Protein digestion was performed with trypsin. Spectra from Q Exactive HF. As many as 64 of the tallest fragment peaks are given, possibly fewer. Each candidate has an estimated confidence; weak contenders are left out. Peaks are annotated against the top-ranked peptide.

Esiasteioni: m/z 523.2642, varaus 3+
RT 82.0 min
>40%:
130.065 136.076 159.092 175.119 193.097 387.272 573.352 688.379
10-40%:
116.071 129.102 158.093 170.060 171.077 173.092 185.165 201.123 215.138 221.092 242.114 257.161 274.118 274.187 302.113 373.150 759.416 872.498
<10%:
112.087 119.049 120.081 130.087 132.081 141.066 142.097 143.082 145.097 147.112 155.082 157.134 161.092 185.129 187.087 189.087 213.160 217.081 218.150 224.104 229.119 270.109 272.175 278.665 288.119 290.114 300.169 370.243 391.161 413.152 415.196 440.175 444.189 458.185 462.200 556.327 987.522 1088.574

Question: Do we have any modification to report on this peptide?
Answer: Modifications to report: none.

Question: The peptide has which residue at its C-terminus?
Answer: Arginine, i.e. R.

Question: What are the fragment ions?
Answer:
175.12	y1 +R
274.19	y2 +V
387.27	y3 +L
573.35	y4 +W
688.38	y5 +D
759.42	y6 +A
872.50	y7 +L
987.52	y8 +D
1088.57	y9 +T
221.09	b2 +GY
158.09	y1-NH3
257.16	y2-NH3
370.24	y3-NH3
556.33	y4-NH3
278.67	y4-NH3 2+
290.11	b3-H2O
391.16	b4-H2O
462.20	b5-H2O
193.10	a2
145.10	internal-TA-CO
155.08	internal-TA-H2O
157.13	internal-LA-CO
161.09	internal-ST-CO
171.08	internal-ST-H2O
173.09	internal-TA
185.13	internal-LA
185.17	internal-LV-CO
189.09	internal-ST
201.12	internal-DL-CO
213.16	internal-LV
217.08	internal-TD
229.12	internal-DL
270.11	internal-ATD-H2O
272.18	internal-WL-CO
274.12	internal-DW-CO
288.12	internal-ATD
300.17	internal-WL
302.11	internal-DW
373.15	internal-ADW
415.20	internal-DWL
112.09	imm. R-NH3
136.08	imm. Y
159.09	imm. W

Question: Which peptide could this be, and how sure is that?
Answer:
#1 GYSTATDLADWLVR, 99%